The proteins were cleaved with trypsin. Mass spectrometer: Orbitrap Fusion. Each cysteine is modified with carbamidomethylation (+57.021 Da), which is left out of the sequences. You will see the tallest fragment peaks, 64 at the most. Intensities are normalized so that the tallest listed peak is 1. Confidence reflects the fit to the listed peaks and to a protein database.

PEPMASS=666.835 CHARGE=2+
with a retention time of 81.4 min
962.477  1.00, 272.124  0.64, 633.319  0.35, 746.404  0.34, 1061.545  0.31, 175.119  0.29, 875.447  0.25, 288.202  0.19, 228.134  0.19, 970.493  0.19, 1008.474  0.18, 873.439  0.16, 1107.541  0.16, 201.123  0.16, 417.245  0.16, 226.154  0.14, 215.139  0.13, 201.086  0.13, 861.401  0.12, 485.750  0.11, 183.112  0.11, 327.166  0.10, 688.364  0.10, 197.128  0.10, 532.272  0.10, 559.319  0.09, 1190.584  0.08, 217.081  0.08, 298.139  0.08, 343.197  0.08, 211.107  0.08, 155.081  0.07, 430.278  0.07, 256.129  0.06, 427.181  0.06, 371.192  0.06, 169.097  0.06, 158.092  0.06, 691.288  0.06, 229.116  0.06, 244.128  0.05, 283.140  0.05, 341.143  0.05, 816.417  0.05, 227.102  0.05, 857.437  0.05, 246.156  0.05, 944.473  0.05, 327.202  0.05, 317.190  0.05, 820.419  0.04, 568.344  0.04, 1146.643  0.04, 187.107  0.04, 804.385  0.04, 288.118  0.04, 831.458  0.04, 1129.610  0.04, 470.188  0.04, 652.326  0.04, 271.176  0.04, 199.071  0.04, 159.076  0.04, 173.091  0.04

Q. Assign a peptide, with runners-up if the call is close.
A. {"AAEVSEITDEIR": "99%"}

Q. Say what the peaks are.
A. 158.092 [y1-17]; 169.097 [internal VS-18]; 173.091 [internal AE-28]; 175.119 [y1]; 187.107 [internal VS]; 197.128 [internal IT-18]; 199.071 [internal SE-18]; 201.086 [internal AE]; 201.123 [internal EV-28]; 211.107 [internal EV-18]; 215.139 [internal IT]; 217.081 [internal SE]; 229.116 [internal EV]; 244.128 [a3]; 271.176 [y2-17]; 272.124 [b3]; 288.202 [y2]; 343.197 [a4]; 371.192 [b4]; 417.245 [y3]; 532.272 [y4]; 633.319 [y5]; 746.404 [y6]; 857.437 [y7-18]; 875.447 [y7]; 944.473 [y8-18]; 962.477 [y8]; 1061.545 [y9]; 1190.584 [y10]

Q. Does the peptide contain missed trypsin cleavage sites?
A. No, none.